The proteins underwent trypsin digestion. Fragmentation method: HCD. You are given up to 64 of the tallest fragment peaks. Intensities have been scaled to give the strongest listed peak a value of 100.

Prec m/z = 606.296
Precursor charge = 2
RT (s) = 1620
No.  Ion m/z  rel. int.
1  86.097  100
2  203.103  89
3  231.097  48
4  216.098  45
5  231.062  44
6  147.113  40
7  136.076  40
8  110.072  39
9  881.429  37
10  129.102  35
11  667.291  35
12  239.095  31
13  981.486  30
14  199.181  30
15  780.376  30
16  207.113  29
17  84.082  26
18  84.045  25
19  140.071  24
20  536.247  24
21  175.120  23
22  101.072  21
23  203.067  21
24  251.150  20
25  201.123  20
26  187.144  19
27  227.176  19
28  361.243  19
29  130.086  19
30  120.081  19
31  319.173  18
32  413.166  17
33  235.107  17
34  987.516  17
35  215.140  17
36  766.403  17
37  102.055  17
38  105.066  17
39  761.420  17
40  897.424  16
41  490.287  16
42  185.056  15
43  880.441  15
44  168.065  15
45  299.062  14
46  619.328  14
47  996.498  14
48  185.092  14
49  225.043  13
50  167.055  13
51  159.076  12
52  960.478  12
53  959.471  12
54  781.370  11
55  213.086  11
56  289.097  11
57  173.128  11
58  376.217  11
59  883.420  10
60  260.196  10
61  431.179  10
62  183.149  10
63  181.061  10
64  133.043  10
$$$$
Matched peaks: 147.113 y1 +K; 260.196 y2 +I; 361.243 y3 +T; 490.287 y4 +E; 619.328 y5 +E; 766.403 y6 +F; 880.441 y7 +N; 981.486 y8 +T; 231.097 b2 +TE; 129.102 y1-H2O; 130.086 y1-NH3; 213.086 b2-H2O; 203.103 a2; 84.045 imm. E-H2O; 84.082 imm. K-NH3; 86.097 imm. L/I; 102.055 imm. E; 120.081 imm. F
Top hit: TETNFEETIK (confidence 0.99)
Modified residues: none; Formula: C52H82N12O21; Calculated monoisotopic mass: 1210.5717 Da; Backbone bonds with an ion: 8 of 9; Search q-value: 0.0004